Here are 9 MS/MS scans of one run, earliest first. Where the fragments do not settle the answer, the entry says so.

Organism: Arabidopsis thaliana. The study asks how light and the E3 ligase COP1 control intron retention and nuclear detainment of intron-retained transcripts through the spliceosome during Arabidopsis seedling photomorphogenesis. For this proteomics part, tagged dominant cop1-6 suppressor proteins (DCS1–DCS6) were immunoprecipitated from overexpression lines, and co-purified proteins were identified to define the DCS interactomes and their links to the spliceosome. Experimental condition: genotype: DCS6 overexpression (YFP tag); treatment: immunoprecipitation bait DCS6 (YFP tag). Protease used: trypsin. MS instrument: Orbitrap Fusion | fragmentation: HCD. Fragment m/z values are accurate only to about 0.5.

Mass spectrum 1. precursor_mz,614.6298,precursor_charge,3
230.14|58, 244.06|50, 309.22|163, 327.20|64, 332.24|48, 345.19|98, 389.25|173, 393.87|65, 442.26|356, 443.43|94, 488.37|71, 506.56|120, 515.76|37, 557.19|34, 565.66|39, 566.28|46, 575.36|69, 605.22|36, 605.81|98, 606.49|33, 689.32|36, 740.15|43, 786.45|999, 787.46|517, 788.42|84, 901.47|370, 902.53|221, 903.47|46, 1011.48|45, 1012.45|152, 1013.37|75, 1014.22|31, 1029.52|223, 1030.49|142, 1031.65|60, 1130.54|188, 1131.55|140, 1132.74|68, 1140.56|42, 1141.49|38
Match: SESRGYEM[+15.9949]PPSSGTLPK at M+3
ID confidence: tentative, 50%
Not ruled out: ENTEHFSNAYAKGDKK at M+3 (doubtful, 20%)
Peak labels (first sequence):
  786.45 y(8)
  787.46 y(8)+i
  442.26 y(9)^2
  1012.45 y(10)-18
  345.19 y(7)^2
  1013.37 y(10)-18+i
  393.87 y(8)^2
  244.06 y(2)
  515.76 y(10)^2
  689.32 y(7)

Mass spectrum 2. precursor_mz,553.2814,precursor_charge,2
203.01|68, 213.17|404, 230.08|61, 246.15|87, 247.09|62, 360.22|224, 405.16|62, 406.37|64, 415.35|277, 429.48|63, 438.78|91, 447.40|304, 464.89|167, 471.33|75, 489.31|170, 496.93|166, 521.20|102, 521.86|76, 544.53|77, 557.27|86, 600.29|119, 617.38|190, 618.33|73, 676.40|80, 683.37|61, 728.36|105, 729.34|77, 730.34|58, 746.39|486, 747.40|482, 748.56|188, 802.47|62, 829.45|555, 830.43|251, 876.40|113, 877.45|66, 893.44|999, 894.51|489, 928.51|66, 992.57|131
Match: LVM[+15.9949]EQENVK
ID confidence: confident, 99%
Peak labels:
  893.44 y(7)
  894.51 y(7)+i
  746.39 y(6)
  213.17 b(2)
  447.40 y(7)^2
  360.22 y(3) or b(3)
  617.38 y(5) or b(5)
  489.31 y(4) or b(4)
  496.93 y(8)^2
  992.57 y(8)
  600.29 b(5)-17 or y(5)-17
  876.40 y(7)-17
  728.36 b(6)-18 or y(6)-18
  246.15 y(2)
  544.53 p-18^2
  877.45 y(7)-17+i

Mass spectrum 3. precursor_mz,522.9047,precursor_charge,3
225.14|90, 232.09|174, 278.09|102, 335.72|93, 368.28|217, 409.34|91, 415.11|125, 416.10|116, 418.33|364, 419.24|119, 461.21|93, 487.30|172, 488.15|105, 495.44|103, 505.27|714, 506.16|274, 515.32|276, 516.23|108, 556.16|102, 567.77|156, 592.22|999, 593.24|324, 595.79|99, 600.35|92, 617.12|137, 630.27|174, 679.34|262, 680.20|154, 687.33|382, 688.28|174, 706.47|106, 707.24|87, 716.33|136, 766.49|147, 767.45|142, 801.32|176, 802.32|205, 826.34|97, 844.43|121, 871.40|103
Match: RGPGFN[+0.9840]GNSSSSWGR
ID confidence: fairly confident, 95%
Peak labels:
  592.22 y(5)
  505.27 y(4)
  687.33 b(7)
  418.33 y(3)
  593.24 y(5)+i
  515.32 b(5)
  506.16 y(4)+i
  679.34 y(6)
  368.28 b(4)
  801.32 b(8)
  232.09 y(2)
  630.27 b(6)
  688.28 b(7)+i
  487.30 y(4)-18 or a(5)
  766.49 y(7)
  419.24 y(3)+i
  516.23 b(5)+i
  600.35 y(11)^2

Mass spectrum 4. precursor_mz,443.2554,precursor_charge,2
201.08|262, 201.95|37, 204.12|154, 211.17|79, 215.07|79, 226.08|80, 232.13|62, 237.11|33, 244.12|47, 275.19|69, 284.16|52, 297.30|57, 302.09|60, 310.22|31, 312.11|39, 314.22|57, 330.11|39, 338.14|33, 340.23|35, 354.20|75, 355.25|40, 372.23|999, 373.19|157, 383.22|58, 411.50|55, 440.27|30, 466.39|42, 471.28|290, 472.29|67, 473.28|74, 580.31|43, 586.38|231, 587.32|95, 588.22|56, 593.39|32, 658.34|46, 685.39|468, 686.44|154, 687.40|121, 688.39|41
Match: SIVDVPAGK
ID confidence: confident, 99%
Peak labels:
  372.23 y(4)
  685.39 y(7)
  471.28 y(5)
  201.08 b(2)
  586.38 y(6)
  373.19 y(4)+i
  204.12 y(2)
  686.44 y(7)+i
  587.32 y(6)+i
  354.20 y(4)-18
  275.19 y(3)
  472.29 y(5)+i
  593.39 b(6)-18

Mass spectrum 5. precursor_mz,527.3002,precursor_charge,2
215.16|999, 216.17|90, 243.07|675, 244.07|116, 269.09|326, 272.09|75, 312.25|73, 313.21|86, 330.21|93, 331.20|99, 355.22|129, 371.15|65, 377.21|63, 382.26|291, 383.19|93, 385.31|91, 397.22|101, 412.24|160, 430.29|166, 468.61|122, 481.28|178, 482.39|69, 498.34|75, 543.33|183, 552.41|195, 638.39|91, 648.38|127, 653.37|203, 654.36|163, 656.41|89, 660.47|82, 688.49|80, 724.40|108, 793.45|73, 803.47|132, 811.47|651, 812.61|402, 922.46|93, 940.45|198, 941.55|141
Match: IESATAVLLH
ID confidence: confident, 99%
Peak labels:
  215.16 a(2)
  243.07 b(2)
  811.47 y(8)
  812.61 y(8)+i
  269.09 y(2)
  382.26 y(3)
  653.37 y(6)
  940.45 y(9)
  552.41 y(5)
  481.28 y(4)
  941.55 y(9)+i
  724.40 y(7)
  330.21 b(3)
  922.46 y(9)-18
  793.45 y(8)-18
  312.25 b(3)-18
  482.39 y(4)+i

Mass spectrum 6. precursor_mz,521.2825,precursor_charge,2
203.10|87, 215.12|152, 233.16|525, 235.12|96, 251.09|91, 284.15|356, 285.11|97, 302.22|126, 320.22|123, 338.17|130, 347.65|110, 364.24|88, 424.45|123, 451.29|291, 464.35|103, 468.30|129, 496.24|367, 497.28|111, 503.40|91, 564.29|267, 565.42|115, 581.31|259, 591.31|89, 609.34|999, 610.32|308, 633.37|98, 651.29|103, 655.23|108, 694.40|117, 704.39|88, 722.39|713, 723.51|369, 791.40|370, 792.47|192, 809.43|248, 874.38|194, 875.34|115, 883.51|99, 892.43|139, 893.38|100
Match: SAAEHLISTL
ID confidence: confident, 99%
Peak labels:
  609.34 b(6)
  722.39 b(7)
  233.16 y(2)
  791.40 b(8)-18
  723.51 b(7)+i
  496.24 b(5)
  610.32 b(6)+i
  581.31 a(6)
  809.43 b(8)
  792.47 b(8)-18+i
  215.12 y(2)-18
  892.43 b(9)-18
  302.22 y(3)-18
  320.22 y(3)
  694.40 a(7)
  497.28 b(5)+i
  893.38 b(9)-18+i
  883.51 y(8)
  591.31 b(6)-18
  704.39 b(7)-18

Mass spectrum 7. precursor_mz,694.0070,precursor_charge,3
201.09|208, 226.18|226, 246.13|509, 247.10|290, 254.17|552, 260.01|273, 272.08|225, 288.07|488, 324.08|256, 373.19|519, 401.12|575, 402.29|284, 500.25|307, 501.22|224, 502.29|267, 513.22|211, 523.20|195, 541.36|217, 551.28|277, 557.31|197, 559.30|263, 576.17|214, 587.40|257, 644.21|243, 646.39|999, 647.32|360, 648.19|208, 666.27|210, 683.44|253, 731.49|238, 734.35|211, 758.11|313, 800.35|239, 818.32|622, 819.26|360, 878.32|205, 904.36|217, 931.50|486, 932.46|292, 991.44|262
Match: TADLTGSDGIISESSPGVFVQ
ID confidence: leaning, 75%
Peak labels:
  646.39 y(6)
  818.32 b(9)
  401.12 b(4)
  373.19 a(4)
  246.13 y(2)
  288.07 b(3)
  931.50 b(10)
  819.26 b(9)+i
  647.32 y(6)+i
  502.29 b(5)
  559.30 b(6)
  800.35 b(9)-18
  541.36 b(6)-18
  201.09 b(4)^2
  557.31 b(12)-18^2
  523.20 b(11)^2

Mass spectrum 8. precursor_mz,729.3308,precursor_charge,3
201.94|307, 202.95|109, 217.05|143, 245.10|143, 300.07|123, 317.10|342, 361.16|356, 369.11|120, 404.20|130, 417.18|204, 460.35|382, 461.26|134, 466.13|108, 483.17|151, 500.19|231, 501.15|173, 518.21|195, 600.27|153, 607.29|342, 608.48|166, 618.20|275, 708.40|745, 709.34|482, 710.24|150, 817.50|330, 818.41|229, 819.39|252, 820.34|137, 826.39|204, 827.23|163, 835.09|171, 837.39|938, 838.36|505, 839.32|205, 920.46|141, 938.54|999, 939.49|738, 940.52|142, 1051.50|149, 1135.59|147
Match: SNDSNPFGDSNLTETFVWR
ID confidence: confident, 99%
Peak labels:
  938.54 y(7)
  837.39 y(6)
  708.40 y(5)
  939.49 y(7)+i
  838.36 y(6)+i
  460.35 y(3)
  361.16 y(2)
  317.10 b(3)
  607.29 y(4)
  201.94 b(2)
  819.39 b(8) or y(6)-18
  500.19 b(5)-18
  826.39 y(14)-17^2 or y(14)-18^2
  518.21 b(5)
  835.09 y(14)^2
  608.48 y(4)+i
  1051.50 y(8)
  920.46 y(7)-18
  461.26 y(3)+i
  404.20 b(4)
  300.07 b(3)-17

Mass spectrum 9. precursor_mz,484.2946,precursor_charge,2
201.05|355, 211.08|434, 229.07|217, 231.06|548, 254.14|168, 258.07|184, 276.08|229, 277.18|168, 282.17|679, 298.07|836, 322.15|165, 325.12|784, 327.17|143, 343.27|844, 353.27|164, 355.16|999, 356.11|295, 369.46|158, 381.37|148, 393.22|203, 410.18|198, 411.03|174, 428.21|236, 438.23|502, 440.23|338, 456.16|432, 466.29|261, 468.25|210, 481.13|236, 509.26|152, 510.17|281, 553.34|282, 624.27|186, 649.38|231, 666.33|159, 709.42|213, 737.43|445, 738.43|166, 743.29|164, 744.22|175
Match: EVNIPIAVL
ID confidence: tentative, 50%
Not ruled out: EVNLPIAVL (tentative, 50%)
Peak labels (first sequence):
  343.27 b(3)
  325.12 b(3)-18
  231.06 y(2)
  438.23 b(4)-18
  737.43 b(7)
  211.08 b(2)-18
  456.16 b(4)
  201.05 a(2)
  553.34 b(5)
  649.38 b(6)-17
  229.07 b(2)
  738.43 b(7)+i
  666.33 b(6)